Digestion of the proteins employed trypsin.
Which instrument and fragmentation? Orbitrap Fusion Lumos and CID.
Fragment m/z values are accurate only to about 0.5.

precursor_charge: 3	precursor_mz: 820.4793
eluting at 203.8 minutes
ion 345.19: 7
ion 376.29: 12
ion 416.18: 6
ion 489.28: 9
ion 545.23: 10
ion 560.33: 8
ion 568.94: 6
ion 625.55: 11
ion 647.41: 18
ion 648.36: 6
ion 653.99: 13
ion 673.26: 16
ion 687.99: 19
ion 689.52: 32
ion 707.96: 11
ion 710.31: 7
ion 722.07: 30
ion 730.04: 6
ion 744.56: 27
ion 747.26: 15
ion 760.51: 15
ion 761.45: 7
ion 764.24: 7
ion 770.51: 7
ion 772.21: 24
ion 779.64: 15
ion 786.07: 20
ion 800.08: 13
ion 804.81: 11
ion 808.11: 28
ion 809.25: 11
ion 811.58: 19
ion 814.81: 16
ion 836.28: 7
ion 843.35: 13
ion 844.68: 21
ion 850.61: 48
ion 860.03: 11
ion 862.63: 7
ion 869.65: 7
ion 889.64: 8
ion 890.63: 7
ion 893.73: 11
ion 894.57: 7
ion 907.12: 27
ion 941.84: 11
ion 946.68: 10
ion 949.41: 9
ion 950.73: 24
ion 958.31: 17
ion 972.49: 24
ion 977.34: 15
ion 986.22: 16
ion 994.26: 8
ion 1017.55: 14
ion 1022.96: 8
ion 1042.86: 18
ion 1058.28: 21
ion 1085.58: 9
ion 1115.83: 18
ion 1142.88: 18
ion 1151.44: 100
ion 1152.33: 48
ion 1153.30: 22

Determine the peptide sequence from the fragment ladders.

The precursor, m/z 820.4793 with charge state 3+, has neutral mass 2458.416 Da.

y series, reading in from the C-terminus, initial value water plus a proton (19.018):
y1 376.29: +357.27 = K(+229.16)
y2 489.28: +112.99 = L/I
y3 560.33: +71.05 = A
y4 647.41: +87.08 = S
y5 760.51: +113.10 = L/I
y6 889.64: +129.13 = E
y7 1017.55: +127.91 = Q
From the last y ion to the whole peptide (MH+): 1441.87 = a gap of unknown composition

b ladder (N-terminus first), start = proton (1.007):
b1 345.19: +344.18 = D with the terminal +229.16
b2 416.18: +70.99 = A
b3 545.23: +129.05 = E
b4 673.26: +128.03 = Q
b5 772.21: +98.95 = V
b6 843.35: +71.14 = A
b7 972.49: +129.14 = E
b8 1085.58: +113.09 = L/I

Between the cleavages of b 1085.58 and y 1017.55, by the precursor mass: 357.30 = K(+229.16)

The peptide matched here is [TMT6plex]-DAEQVAELK[TMT6plex]QELSALK[TMT6plex]; its mass is calculated as 2458.425 Da. The mass differences alone cannot distinguish L from I.

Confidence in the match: 99%
Annotated peaks:
- b1, 345.19
- y1, 376.29
- b2, 416.18
- y2, 489.28
- b3, 545.23
- y3, 560.33
- y4, 647.41
- y4 iso1, 648.36
- b4, 673.26
- y8^2, 687.99
- b9^2, 722.07
- y9^2, 744.56
- y5, 760.51
- y5 iso1, 761.45
- b5, 772.21
- b10^2, 786.07
- prec-H2O^3, 814.81
- b6, 843.35
- y11^2, 844.68
- b11^2, 850.61
- y6, 889.64
- b12^2, 907.12
- b13^2, 950.73
- y13^2, 958.31
- b7, 972.49
- b14^2, 986.22
- y7, 1017.55
- y14^2, 1022.96
- b15^2, 1042.86
- y15^2, 1058.28
- b8, 1085.58